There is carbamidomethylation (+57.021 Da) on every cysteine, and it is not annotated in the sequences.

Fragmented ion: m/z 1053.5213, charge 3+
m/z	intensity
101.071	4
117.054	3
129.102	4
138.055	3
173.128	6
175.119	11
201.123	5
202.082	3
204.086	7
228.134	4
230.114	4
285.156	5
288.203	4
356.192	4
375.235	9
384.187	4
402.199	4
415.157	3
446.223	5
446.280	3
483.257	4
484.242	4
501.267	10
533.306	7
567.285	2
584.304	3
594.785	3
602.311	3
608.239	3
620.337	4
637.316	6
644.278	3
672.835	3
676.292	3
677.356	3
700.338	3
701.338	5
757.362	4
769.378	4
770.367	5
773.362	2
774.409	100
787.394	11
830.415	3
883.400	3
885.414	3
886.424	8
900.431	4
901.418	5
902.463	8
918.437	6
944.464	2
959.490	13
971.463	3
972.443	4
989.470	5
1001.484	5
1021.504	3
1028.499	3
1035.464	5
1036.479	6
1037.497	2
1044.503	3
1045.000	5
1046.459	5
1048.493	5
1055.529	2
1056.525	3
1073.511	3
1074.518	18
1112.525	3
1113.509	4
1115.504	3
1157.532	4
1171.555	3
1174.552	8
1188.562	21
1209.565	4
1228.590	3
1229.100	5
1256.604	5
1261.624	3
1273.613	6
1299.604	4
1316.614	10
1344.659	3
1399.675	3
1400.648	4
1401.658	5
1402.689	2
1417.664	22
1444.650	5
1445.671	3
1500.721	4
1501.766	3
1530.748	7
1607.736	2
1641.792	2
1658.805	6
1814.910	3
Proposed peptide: TVSNVTNAMAGQVAGVQITQNN[Deamidated]GQPGSSASIR (confident)
Modifications: deamidation on N22; Chemical formula: C128H216N42O49S; Intensity explained: 71%; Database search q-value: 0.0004; Protein: TonB-dependent receptor (DWX27_11325, A0AAQ0LNQ0); Protein positions: 55-86; Organism: Bacteroides intestinalis; Precursor neutral mass: 3157.542 Da; Order not shown by the fragments: T1-V2, S3-N4, N7-A8, G11-Q12, G15-V16, S28-A29
Interpreted peaks: y8 (774.409); y14 (1417.664); y12 (1188.562); y11 (1074.518); y10 (959.490); y1 (175.119); b8 (787.394); y13 (1316.614); b5 (501.267); y3 (375.235); y9 (902.463); b12 (1174.552); y5 (533.306); y15 (1530.748); y16 (1658.805); a2 (173.128); b9 (918.437); b13 (1273.613); b13-NH3 (1256.604); b2 (201.123); internal GQV (285.156); b10 (989.470); b9-NH3 (901.418); y14-NH3 iso1 (1401.658); b8-NH3 (770.367); b4 (402.199); y6 (620.337); b4-H2O (384.187); y14-NH3 (1400.648); y2 (288.203); internal QV (228.134); b8-H2O (769.378); b10-NH3 (972.443); y13-NH3 (1299.604); y15-NH3^2+ (757.362); imm Q (101.071); internal AGQV (356.192); b12-NH3 (1157.532); b5-H2O (483.257); b5-NH3 (484.242); b9-H2O (900.431); internal TQ (230.114); y12^2+ (594.785); b14 (1344.659); internal QNN[Deamidated]G (415.157); y7 (677.356); internal SN (202.082); b6-H2O (584.304); b6 (602.311); y14-H2O^2+ (700.338); y18 (1814.910); b10-H2O (971.463); y16-NH3 (1641.792)

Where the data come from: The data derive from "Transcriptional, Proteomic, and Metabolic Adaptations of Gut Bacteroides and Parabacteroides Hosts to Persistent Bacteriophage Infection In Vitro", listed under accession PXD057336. The digesting enzyme was trypsin. How were the spectra acquired? On Orbitrap Exploris 480, using HCD.